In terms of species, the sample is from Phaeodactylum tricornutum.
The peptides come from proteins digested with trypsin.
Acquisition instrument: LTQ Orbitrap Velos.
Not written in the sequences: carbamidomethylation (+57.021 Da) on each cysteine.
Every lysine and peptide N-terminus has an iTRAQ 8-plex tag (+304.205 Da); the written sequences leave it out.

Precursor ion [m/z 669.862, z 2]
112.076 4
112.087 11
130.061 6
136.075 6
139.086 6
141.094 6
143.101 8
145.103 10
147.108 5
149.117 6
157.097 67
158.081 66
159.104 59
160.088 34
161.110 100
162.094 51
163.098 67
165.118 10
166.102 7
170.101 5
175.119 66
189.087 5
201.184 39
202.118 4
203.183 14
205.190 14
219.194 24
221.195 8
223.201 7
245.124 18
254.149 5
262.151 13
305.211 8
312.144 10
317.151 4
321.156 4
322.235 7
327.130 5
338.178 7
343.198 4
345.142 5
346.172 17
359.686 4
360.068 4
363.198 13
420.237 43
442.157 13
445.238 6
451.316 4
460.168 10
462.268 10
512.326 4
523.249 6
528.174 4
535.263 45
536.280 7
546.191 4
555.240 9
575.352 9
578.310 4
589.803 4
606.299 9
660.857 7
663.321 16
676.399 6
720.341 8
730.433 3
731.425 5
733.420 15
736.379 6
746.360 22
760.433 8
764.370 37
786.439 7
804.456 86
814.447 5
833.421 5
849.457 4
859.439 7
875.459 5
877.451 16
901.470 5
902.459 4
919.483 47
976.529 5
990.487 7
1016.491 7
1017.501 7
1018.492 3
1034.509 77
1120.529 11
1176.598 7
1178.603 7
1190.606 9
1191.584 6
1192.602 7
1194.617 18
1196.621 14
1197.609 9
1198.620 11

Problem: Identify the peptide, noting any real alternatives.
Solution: DDAGTIVTSR
Reliability: 99%
Alternative assignments: -

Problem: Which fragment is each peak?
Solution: 112.087 R-17 immonium; 175.119 y1; 245.124 y2-17; 262.151 y2; 305.211 whole tag; 343.198 int(AGTI); 345.142 int(DAGT); 346.172 y3-17; 363.198 y3; 420.237 b1; 445.238 y4-17; 462.268 y4; 535.263 b2; 575.352 y5; 578.310 a3; 606.299 b3; 660.857 precursor-18^2+; 663.321 b4; 676.399 y6; 733.420 y7; 736.379 a5; 746.360 b5-18; 764.370 b5; 786.439 y8-18; 804.456 y8; 849.457 a6; 859.439 b6-18; 877.451 b6; 901.470 y9-18; 902.459 y9-17; 919.483 y9; 976.529 b7

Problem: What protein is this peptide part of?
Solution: SSD domain-containing protein (PHATR_46867, B5Y414), residues 668 to 677.

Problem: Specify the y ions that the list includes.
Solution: y1, y2, y3, y4, y5, y6, y7, y8 and y9.